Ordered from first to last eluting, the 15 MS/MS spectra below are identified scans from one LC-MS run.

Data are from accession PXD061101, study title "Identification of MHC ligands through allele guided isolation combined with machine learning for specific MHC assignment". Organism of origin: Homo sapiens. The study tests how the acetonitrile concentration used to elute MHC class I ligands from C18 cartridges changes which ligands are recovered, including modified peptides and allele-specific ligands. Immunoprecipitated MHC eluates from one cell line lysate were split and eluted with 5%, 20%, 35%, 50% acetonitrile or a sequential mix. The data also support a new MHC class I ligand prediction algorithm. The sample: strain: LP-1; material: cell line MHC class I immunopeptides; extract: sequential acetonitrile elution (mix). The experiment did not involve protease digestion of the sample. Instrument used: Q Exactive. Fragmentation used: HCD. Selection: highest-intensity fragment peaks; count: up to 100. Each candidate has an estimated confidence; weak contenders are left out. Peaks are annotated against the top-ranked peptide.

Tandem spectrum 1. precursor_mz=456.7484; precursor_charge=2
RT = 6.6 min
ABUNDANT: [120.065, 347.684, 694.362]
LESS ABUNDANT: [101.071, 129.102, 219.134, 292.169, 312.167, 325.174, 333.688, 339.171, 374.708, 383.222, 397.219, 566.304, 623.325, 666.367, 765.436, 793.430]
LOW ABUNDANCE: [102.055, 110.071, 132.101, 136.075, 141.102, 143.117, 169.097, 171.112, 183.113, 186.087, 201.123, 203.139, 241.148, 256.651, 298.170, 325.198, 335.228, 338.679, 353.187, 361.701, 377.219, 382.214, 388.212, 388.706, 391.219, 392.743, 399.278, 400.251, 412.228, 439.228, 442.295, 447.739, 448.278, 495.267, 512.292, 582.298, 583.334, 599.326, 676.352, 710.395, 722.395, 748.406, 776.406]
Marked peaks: y1 +T 120.065, y2 +V 219.134, b2 +AP 169.097, b3 +R 325.198, b4 +S 412.228, b6 +PG 566.304, b7 +Q 694.362, b7(2+) 347.684, b8 +V 793.430, b8(2+) 397.219, y1-H2O 102.055, y2-H2O 201.123, b7-H2O 676.352, b7-H2O(2+) 338.679, b7-NH3(2+) 339.171, b8-NH3 776.406, b8-H2O(2+) 388.212, b8-NH3(2+) 388.706, a2 141.102, a7 666.367, a8 765.436, prec-H2O(2+) 447.739, GQ internal 186.087, PRSPG internal 495.267, PRSPGQ internal 623.325, Q immonium 101.071
Top candidate: APRSPGQVT, probability 0.98
Chemical formula: C38H65N13O13; Theoretical neutral mass: 911.4825 Da; Protein: Uncharacterized protein LINC03040 (LINC03040, Q8N319); Precursor neutral mass: 911.482 Da; Order not shown by the fragments: A1-P2, P5-G6

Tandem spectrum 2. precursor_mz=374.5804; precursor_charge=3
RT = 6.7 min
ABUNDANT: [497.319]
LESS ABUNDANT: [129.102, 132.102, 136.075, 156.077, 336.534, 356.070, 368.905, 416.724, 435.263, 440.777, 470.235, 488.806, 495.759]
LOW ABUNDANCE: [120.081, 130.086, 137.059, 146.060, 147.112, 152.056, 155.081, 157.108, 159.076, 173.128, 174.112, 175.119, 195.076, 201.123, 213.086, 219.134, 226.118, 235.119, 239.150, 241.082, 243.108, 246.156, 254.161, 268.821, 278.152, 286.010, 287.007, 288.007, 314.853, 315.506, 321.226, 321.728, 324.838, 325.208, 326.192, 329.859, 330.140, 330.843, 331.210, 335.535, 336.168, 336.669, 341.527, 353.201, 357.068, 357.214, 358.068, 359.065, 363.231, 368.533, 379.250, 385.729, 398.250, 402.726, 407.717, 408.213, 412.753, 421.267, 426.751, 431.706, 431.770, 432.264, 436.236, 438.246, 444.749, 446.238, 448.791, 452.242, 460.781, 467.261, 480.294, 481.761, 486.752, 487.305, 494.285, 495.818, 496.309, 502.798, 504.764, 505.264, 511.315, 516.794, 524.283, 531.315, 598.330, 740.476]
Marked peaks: y1 +L 132.102, y3 +PQ 357.214, y6 +VKR 740.476, y7(2+) +R 448.791, y8(2+) +P 497.319, b8(2+) 495.818, y8-NH3(2+) 488.806, b8-NH3(2+) 487.305, prec-NH3(3+) 368.905
Top candidate: KPRVKRPQL, probability 0.99
Chemical formula: C50H92N18O11; Theoretical neutral mass: 1120.7193 Da; Protein: Membrane-bound transcription factor site-1 protease (MBTPS1, Q14703); Precursor neutral mass: 1120.719 Da; Order not shown by the fragments: V4-R6, P7-Q8

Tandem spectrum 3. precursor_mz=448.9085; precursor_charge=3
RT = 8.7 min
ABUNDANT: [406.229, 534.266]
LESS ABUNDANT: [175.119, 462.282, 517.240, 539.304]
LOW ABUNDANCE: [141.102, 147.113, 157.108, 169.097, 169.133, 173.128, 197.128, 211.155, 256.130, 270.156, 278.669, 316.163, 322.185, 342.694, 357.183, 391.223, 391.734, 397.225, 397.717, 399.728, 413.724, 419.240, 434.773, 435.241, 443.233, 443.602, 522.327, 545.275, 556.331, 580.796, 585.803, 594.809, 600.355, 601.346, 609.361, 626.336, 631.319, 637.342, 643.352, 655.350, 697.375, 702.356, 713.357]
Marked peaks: y1 +R 175.119, y4 +PQR 556.331, y4(2+) 278.669, y5(2+) +S 322.185, y7(2+) +PA 406.229, y9(2+) +YD 545.275, y10(2+) +V 594.809, b3 +RVY 419.240, b4 +D 534.266, b5 +P 631.319, b5(2+) 316.163, b6 +A 702.356, b10(2+) 585.803, y1-H2O 157.108, y4-NH3 539.304, y4-NH3(2+) 270.156, y5-NH3 626.336, y6-NH3 697.375, y7-H2O(2+) 397.225, y7-NH3(2+) 397.717, b4-NH3 517.240, prec-NH3(3+) 443.233, PA-CO internal 141.102, PA internal 169.097, PAS internal 256.130, PASPQR internal 637.342
Top candidate: RVYDPASPQRR, probability 0.99
Chemical formula: C57H93N21O17; Theoretical neutral mass: 1343.7058 Da; Protein: WD repeat-containing protein 74 (WDR74, Q6RFH5); Precursor neutral mass: 1343.704 Da; Order not shown by the fragments: P8-R10

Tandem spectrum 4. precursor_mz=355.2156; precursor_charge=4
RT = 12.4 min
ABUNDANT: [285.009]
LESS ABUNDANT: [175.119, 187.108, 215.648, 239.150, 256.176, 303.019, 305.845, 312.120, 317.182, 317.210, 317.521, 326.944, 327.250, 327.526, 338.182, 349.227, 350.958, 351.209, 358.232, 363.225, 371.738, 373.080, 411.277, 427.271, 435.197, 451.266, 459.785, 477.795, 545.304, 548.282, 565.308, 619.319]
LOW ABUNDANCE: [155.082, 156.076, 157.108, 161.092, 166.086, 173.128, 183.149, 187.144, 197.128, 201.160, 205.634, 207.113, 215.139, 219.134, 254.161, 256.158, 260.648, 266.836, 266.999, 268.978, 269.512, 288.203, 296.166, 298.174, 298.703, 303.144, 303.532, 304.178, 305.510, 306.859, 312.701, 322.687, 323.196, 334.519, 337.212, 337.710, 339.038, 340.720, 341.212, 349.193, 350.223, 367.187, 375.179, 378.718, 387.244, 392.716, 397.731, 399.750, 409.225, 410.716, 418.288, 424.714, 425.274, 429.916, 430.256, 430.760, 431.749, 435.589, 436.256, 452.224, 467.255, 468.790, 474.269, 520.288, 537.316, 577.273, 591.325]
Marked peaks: y2 +RL 288.203, y3 +Y 451.266, y4 +N 565.308, y6(2+) +TK 397.731, b2 +RP 254.161, b3(2+) +R 205.634, b4(2+) +T 256.158, b5(2+) +I 312.701, b6(2+) +T 363.225, b7(2+) +K 427.271, b8(3+) +N 323.196, y4-NH3 548.282, prec-NH3(4+) 350.958, prec-NH3(4+)+i 351.209
Top candidate: RPRTITKNYRL, probability 0.99
Chemical formula: C62H108N22O16; Theoretical neutral mass: 1416.8314 Da; Protein: NBAS subunit of NRZ tethering complex (NBAS, A2RRP1); Precursor neutral mass: 1416.833 Da; Order not shown by the fragments: R1-P2, R10-L11

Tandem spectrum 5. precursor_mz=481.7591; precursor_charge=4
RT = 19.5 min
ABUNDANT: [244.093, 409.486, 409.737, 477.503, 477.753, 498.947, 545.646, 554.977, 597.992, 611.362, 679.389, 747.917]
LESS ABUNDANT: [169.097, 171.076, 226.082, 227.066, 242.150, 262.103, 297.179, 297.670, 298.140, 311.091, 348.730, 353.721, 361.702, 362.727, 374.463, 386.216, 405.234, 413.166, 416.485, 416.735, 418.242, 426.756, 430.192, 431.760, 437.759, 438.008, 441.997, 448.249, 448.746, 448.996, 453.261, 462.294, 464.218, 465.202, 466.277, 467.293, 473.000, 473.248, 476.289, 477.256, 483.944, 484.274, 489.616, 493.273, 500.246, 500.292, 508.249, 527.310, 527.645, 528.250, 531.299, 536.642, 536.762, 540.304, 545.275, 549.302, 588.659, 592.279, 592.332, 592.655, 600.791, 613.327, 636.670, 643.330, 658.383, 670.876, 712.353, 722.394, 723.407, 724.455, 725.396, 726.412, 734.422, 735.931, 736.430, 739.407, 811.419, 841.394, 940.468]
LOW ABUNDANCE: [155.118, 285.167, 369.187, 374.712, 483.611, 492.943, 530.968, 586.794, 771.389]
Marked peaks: y2 +EN 262.103, y4 +PA 430.192, y9(2+) 536.762, y10(2+) +Q 600.791, b2 +QR 285.167, b3 +T 386.216, b5 +PK 611.362, b6(2+) +I 362.727, b7(2+) +Q 426.756, b8(2+) +V 476.289, b11(2+) +YSR 679.389, b11(3+) 453.261, b12(2+) +H 747.917, b12(3+) 498.947, b13(3+) +P 531.299, b14(3+) +A 554.977, b15(3+) +E 597.992, y2-H2O 244.093, y4-NH3 413.166, y9-NH3(2+) 528.250, y10-NH3(2+) 592.279, y14-H2O(2+) 811.419, b3-NH3 369.187, b5-H2O(2+) 297.179, b5-NH3(2+) 297.670, b6-H2O(2+) 353.721, b7-NH3(2+) 418.242, b10-H2O(2+) 592.332, b11-NH3(2+) 670.876, b12-NH3(2+) 739.407, prec-H2O(4+) 477.256, prec-NH3(4+) 477.503, PA internal 169.097, IQ internal 242.150, PAE internal 298.140, prec-NH3(4+)+i 477.753
Top candidate: QRTPKIQVYSRHPAEN, probability 0.99
Chemical formula: C83H134N28O25; Theoretical neutral mass: 1923.0075 Da; Protein: Beta-2-microglobulin (B2M, P61769); Precursor neutral mass: 1923.007 Da; Order not shown by the fragments: Q1-R2, P4-K5, Y9-R11

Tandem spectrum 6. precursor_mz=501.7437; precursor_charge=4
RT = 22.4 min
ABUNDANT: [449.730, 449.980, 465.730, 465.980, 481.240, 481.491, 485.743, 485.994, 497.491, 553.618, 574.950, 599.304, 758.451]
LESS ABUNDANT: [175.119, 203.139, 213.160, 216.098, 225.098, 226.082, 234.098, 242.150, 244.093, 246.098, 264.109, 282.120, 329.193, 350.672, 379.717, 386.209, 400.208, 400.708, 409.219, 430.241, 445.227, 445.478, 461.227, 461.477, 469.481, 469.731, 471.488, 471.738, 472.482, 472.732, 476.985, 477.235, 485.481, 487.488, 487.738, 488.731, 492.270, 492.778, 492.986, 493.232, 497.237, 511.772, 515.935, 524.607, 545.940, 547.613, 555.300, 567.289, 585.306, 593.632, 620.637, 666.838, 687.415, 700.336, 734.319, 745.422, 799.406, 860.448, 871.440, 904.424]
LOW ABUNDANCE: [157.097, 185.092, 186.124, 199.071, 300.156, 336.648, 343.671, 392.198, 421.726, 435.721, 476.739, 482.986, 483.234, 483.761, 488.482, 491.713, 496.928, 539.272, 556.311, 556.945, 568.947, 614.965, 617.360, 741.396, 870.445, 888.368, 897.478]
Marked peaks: y1 +R 175.119, y3 +PG 329.193, y7(2+) 379.717, y8(2+) +T 430.241, y9(2+) +Y 511.772, y10(2+) +F 585.306, y11(2+) +Y 666.838, y12(3+) +R 496.928, y13(3+) +M(+15.99) 545.940, y14(3+) +S 574.950, y15(3+) +H 620.637, y15(4+) 465.730, y16(4+) +S 487.488, b3 +GSH 282.120, b6(2+) +SM(+15.99)R 336.648, b8(2+) +YF 491.713, y5-NH3 555.300, y7-NH3 741.396, y8-NH3(2+) 421.726, b3-H2O 264.109, prec-CH4SO(4+) 485.743, prec-H2O(4+) 497.237, prec-NH3(4+) 497.491, y15(4+)+i 465.980, prec-CH4SO(4+)+i 485.994, y16(4+)+i 487.738
Top candidate: GSHSM(+15.99)RYFYTSVSRPGR, probability 0.99
Chemical formula: C86H130N28O26S; Theoretical neutral mass: 2002.9432 Da; Protein: HLA class I histocompatibility antigen, B alpha chain (HLA-B, P01889); Precursor neutral mass: 2002.946 Da; Order not shown by the fragments: S11-R14, P15-G16
Probable co-eluting peptide: NEATRQVAL, 2+, precursor 501.27. Ions: y2 203.139, b2 244.093, y6 687.415, b6 700.336, y7 758.451, b7 799.406, b8 870.445

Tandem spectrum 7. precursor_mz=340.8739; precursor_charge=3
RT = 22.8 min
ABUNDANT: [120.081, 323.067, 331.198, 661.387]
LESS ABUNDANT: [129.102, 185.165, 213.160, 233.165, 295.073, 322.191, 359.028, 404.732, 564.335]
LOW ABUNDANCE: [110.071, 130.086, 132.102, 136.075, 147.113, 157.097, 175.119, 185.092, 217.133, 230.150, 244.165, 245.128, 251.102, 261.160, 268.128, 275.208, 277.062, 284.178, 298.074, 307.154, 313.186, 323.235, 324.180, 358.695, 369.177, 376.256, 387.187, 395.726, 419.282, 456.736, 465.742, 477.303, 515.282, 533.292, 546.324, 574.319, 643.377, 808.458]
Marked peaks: y1 +K 147.113, y2 +K 275.208, y3 +T 376.256, y4 +T 477.303, y5 +S 564.335, y6 +P 661.387, y6(2+) 331.198, y7 +F 808.458, y7(2+) 404.732, b2 +VL 213.160, y1-H2O 129.102, y1-NH3 130.086, y4-H2O(2+) 230.150, y5-H2O 546.324, y6-H2O 643.377, y6-H2O(2+) 322.191, y7-H2O(2+) 395.726, a2 185.165, PS-CO internal 157.097, PS internal 185.092, FP-CO internal 217.133, LF-CO internal 233.165, FP internal 245.128, LF internal 261.160, PSTT internal 387.187, PSTTK internal 515.282, F immonium 120.081
Top candidate: VLFPSTTKK, probability 0.99
Chemical formula: C48H81N11O13; Theoretical neutral mass: 1019.6015 Da; Protein: DNA-directed RNA polymerase I subunit RPA34 (POLR1G, O15446); Precursor neutral mass: 1019.600 Da; Order not shown by the fragments: V1-L2

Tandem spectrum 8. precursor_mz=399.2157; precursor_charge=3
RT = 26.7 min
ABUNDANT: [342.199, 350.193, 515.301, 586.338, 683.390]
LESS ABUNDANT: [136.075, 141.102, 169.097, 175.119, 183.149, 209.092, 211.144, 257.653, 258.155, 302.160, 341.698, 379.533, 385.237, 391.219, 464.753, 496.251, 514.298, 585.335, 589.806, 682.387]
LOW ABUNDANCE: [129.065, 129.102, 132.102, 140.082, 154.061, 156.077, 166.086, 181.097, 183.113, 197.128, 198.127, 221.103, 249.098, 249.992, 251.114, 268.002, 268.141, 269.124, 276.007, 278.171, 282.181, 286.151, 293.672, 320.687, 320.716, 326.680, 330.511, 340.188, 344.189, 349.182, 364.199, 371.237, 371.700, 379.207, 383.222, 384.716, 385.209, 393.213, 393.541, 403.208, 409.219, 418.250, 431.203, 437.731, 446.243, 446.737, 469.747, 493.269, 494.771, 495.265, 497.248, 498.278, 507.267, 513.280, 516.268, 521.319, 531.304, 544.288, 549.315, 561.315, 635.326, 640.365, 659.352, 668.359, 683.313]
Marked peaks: y1 +F 166.086, y3 +SR 409.219, y4 +S 496.251, y5(2+) +R 326.680, y6(2+) +L 383.222, y7(2+) +Y 464.753, b2 +(-17.03)-QR 268.141, b3 +Y 431.203, b4 +L 544.288, b7(2+) +RSS 437.731, y5-NH3 635.326, b2-NH3 251.114, b6-H2O(2+) 385.209, b8-NH3(2+) 507.267, a3 403.208, prec-H2O(3+) 393.213, prec-NH3(3+) 393.541, Y immonium 136.075
Top candidate: (-17.03)-QRYLRSSRF, probability 0.90
Chemical formula: C53H82N18O14; Theoretical neutral mass: 1194.6258 Da; Protein: High affinity 3',5'-cyclic-AMP phosphodiesterase 7A (PDE7A, Q13946); Precursor neutral mass: 1194.625 Da; Order not shown by the fragments: Q1-R2

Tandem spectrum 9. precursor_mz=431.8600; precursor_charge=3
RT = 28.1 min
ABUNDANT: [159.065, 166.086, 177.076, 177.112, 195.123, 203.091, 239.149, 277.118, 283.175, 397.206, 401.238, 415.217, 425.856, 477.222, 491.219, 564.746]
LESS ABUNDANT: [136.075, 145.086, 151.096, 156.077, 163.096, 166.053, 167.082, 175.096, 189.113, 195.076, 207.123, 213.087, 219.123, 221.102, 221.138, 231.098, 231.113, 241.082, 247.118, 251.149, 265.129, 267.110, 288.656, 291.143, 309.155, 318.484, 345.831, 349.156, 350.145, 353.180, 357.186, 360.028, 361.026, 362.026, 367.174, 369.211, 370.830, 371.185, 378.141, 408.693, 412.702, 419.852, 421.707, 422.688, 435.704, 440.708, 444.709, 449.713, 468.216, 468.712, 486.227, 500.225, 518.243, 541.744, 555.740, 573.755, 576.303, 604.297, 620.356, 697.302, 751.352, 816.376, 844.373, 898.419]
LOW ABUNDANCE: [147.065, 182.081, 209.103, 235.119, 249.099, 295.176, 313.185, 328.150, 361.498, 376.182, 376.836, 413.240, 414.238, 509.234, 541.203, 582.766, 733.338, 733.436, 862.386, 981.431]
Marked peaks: y1 +F 166.086, y6 898.419, y6(2+) 449.713, y7(2+) +H 518.243, y7(3+) 345.831, y8(2+) +E 582.766, b6 862.386, b7(2+) +H 500.225, b8(2+) +E 564.746, y2-H2O 277.118, y6-H2O(2+) 440.708, y7-H2O(2+) 509.234, y8-H2O(2+) 573.755, b2-H2O 241.082, b3-H2O 378.141, b4-H2O 541.203, b5-H2O 697.302, b5-H2O(2+) 349.156, b6-H2O 844.373, b6-H2O(2+) 422.688, b7-H2O 981.431, b7-H2O(2+) 491.219, b8-H2O(2+) 555.740, a2 231.098, prec-H2O(3+) 425.856, HYRF internal 604.297, Y immonium 136.075
Top candidate: EEHYRFHEF, probability 0.99
Chemical formula: C60H76N16O17; Theoretical neutral mass: 1292.5574 Da; Precursor neutral mass: 1292.558 Da; Order not shown by the fragments: Y4-F6

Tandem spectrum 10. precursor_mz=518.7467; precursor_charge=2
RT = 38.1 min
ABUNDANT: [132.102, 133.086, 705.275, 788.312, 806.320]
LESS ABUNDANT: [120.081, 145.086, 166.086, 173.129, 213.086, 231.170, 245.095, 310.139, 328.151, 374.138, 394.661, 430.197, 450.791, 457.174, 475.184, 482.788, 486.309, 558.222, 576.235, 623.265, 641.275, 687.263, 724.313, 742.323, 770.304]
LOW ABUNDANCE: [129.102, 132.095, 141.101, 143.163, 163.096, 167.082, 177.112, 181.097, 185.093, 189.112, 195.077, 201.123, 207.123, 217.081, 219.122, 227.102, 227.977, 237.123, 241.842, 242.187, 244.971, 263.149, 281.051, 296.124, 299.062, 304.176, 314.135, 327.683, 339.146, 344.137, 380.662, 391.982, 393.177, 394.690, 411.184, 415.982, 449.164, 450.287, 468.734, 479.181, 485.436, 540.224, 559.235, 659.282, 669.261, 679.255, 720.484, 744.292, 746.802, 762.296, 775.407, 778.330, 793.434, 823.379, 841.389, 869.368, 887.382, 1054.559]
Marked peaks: y1 +L 132.102, y2 +V 231.170, b2 +M(+15.99)P 245.095, b3 +E 374.138, b4 +T 475.184, b5 +T 576.235, b6 +E 705.275, b7 +T 806.320, b2-CH4SO 181.097, b3-CH4SO 310.139, b4-CH4SO 411.184, b4-H2O 457.174, b5-H2O 558.222, b6-CH4SO 641.275, b6-H2O 687.263, b7-CH4SO 742.323, b7-H2O 788.312, b8-CH4SO 841.389, b8-H2O 887.382, a7 778.330, TV-CO internal 173.129, TV internal 201.123, PE internal 227.102, PET internal 328.151, PETTET internal 659.282
Top candidate: M(+15.99)PETTETVL, probability 0.98
Chemical formula: C43H73N9O18S; Theoretical neutral mass: 1035.4794 Da; Protein: HLA class II histocompatibility antigen, DP alpha 1 chain (HLA-DPA1, P20036); Precursor neutral mass: 1035.479 Da; Order not shown by the fragments: M1-P2

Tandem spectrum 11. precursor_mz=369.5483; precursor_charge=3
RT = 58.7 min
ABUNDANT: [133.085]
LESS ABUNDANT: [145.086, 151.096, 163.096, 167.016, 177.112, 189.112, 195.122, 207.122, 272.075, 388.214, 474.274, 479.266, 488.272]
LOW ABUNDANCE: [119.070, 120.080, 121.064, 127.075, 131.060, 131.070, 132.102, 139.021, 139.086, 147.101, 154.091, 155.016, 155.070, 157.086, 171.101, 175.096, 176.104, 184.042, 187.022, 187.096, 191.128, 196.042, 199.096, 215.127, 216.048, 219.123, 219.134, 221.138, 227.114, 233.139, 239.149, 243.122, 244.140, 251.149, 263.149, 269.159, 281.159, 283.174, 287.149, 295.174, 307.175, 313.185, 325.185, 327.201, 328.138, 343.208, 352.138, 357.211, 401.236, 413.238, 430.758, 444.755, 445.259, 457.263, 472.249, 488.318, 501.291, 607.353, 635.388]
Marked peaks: y1 +L 132.102, y2 +S 219.134, y4 +RL 488.318, y5 +F 635.388, b2 +SR 244.140, b3 +V 343.208, b4 +E 472.249, b6(2+) +FR 388.214, b7(2+) +L 444.755, b8(2+) +S 488.272, b2-NH3 227.114, b8-H2O(2+) 479.266, F immonium 120.080, b7(2+)+i 445.259
Top candidate: SRVEFRLSL, probability 0.90
Chemical formula: C49H83N15O14; Theoretical neutral mass: 1105.6244 Da; Protein: 5-taurinomethyluridine-[tRNA] synthase subunit MTO1, mitochondrial (MTO1, Q9Y2Z2); Precursor neutral mass: 1105.623 Da; Order not shown by the fragments: S1-R2

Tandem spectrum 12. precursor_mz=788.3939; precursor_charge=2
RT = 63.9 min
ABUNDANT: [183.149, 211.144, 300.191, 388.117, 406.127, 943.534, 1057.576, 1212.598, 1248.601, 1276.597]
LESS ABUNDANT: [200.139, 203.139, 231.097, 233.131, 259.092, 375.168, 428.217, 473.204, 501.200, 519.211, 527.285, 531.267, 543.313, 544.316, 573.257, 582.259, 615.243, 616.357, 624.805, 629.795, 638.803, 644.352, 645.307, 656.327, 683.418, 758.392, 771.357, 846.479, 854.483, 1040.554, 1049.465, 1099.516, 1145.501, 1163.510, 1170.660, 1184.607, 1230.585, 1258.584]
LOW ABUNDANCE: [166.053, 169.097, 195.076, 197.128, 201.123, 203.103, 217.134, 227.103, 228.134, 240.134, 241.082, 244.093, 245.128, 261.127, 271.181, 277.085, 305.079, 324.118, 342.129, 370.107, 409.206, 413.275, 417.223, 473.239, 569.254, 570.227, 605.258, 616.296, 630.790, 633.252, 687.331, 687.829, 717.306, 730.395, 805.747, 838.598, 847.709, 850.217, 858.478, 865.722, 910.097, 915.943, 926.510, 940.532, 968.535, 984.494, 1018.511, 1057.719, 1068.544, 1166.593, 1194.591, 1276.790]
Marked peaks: y2 +LA 203.139, y3 +P 300.191, y4 +L 413.275, y6 +RN 683.418, y7 +Y 846.479, y8 +P 943.534, y9 +N 1057.576, y10 +I 1170.660, b2 +EE 259.092, b3 +M(+15.99) 406.127, b4 +I 519.211, b5 +N 633.252, b8 +PYR 1049.465, b9 +N 1163.510, b9(2+) 582.259, b10 +L 1276.597, b10(2+) 638.803, b11(2+) +P 687.331, y8-NH3 926.510, y9-NH3 1040.554, b2-H2O 241.082, b3-CH4SO 342.129, b3-H2O 388.117, b4-H2O 501.200, b5-CH4SO 569.254, b5-H2O 615.243, b9-CH4SO 1099.516, b9-H2O 1145.501, b9-H2O(2+) 573.257, b10-CH4SO 1212.598, b10-H2O 1258.584, b10-H2O(2+) 629.795, a2 231.097, a5 605.258, a10 1248.601, LP-CO internal 183.149, IN-CO internal 200.139, LP internal 211.144, IN internal 228.134, M(+15.99)I-CO internal 233.131, M(+15.99)I internal 261.127, EM(+15.99) internal 277.085, M(+15.99)IN internal 375.168, PYR internal 417.223, NPYR internal 531.267, PYRNL internal 644.352, b11(2+)+i 687.829
Top candidate: EEM(+15.99)INPYRNLPLA, probability 0.99
Chemical formula: C69H110N18O22S; Theoretical neutral mass: 1574.7763 Da; Protein: Large neutral amino acids transporter small subunit 1 (SLC7A5, Q01650); Precursor neutral mass: 1574.773 Da; Order not shown by the fragments: L12-A13

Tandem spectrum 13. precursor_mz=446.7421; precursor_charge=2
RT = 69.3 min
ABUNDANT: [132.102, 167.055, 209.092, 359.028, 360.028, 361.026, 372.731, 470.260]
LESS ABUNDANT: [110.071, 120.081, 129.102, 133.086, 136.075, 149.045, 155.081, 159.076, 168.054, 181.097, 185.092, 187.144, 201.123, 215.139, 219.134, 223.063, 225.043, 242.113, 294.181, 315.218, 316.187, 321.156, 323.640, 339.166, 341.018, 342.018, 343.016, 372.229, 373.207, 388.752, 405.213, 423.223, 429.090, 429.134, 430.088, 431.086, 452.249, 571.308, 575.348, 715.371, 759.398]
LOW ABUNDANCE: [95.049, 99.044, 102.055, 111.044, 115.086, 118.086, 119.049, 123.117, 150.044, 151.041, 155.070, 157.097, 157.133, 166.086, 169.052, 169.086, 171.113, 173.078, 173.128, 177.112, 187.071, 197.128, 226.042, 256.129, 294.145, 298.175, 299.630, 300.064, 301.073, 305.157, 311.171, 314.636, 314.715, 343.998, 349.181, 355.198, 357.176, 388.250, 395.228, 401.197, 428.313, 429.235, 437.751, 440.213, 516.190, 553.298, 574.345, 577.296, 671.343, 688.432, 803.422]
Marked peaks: y1 +I 132.102, y2 +S 219.134, y3 +P 316.187, y4 +G 373.207, y5 +P 470.260, y6 +T 571.308, b2 +(-17.03)-QP 209.092, b4 +IT 423.223, b6 +PG 577.296, y2-H2O 201.123, y3-H2O 298.175, y4-H2O 355.198, y5-H2O 452.249, y6-H2O 553.298, b4-H2O 405.213, a2 181.097, a3 294.181, a4 395.228, GPS internal 242.113, TPG internal 256.129, PGPS internal 339.166
Top candidate: (-17.03)-QPITPGPSI, probability 0.99
Chemical formula: C41H65N9O13; Theoretical neutral mass: 891.4702 Da; Protein: Lysine-specific histone demethylase 1A (KDM1A, O60341); Precursor neutral mass: 891.470 Da; Order not shown by the fragments: Q1-P2

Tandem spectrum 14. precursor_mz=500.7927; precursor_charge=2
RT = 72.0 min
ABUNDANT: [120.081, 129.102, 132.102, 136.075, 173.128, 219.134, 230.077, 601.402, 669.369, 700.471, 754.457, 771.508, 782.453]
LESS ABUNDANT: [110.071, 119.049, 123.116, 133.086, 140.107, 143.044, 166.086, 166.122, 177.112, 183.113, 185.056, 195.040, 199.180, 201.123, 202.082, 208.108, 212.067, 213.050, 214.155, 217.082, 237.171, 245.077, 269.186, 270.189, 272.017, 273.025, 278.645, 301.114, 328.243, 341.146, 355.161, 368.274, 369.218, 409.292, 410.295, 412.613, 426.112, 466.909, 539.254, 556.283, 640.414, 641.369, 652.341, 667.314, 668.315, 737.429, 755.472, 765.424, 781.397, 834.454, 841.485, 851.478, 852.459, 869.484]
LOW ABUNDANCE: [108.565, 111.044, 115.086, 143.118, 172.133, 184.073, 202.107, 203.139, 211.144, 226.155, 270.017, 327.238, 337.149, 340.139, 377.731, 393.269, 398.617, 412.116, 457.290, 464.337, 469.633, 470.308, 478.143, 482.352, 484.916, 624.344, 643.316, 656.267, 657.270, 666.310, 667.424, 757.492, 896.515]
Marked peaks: y1 +L 132.102, y2 +S 219.134, y5 +RLL 601.402, y6 +V 700.471, y7 +A 771.508, b2 +DN 230.077, b3 +A 301.114, b5 +VR 556.283, b5(2+) 278.645, b6 +L 669.369, b7 +L 782.453, b8 +S 869.484, y2-H2O 201.123, b2-H2O 212.067, b2-NH3 213.050, b5-NH3 539.254, b6-NH3 652.341, b7-NH3 765.424, b8-H2O 851.478, b8-NH3 852.459, a2 202.082, a6 641.369, a7 754.457, a8 841.485, RLLS internal 470.308
Top candidate: DNAVRLLSL, probability 0.99
Chemical formula: C43H77N13O14; Theoretical neutral mass: 999.5713 Da; Protein: Leucine-rich repeat-containing protein 73 (LRRC73, Q5JTD7); Precursor neutral mass: 999.571 Da; Order not shown by the fragments: D1-N2

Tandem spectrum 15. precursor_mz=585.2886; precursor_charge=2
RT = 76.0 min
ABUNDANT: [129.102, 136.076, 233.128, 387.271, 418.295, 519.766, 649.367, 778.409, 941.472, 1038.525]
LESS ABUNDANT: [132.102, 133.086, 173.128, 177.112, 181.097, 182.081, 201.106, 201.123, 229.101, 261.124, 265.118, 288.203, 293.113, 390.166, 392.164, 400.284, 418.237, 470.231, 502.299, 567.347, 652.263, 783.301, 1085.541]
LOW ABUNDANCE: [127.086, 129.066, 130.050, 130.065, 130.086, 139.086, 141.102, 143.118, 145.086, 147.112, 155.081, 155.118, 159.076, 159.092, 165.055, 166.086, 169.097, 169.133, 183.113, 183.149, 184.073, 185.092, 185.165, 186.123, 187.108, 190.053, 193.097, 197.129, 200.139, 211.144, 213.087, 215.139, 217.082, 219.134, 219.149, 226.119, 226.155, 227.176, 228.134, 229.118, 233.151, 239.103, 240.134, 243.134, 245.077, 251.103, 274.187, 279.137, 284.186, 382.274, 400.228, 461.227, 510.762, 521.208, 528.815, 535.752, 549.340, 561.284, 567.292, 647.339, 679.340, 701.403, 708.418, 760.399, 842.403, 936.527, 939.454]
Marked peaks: y2 +RV 274.187, y3 +I 387.271, y4 +D 502.299, y5 +F 649.367, y6 +E 778.409, y7 +Y 941.472, y8 +P 1038.525, y8(2+) 519.766, b2 +MP 229.101, b3 +Y 392.164, b4 +E 521.208, b6 +FD 783.301, y6-H2O 760.399, y8-H2O(2+) 510.762, a2 201.106, DI-CO internal 201.123, DI internal 229.118, PY-CO internal 233.128, PY internal 261.124, YE-CO internal 265.118, YE internal 293.113, PYE internal 390.166, PYEFD internal 652.263, Y immonium 136.076
Top candidate: MPYEFDIRV, probability 0.99
Chemical formula: C54H80N12O15S; Theoretical neutral mass: 1168.5587 Da; Protein: Extracellular sulfatase Sulf-2 (SULF2, Q8IWU5); Precursor neutral mass: 1168.563 Da; Order not shown by the fragments: R8-V9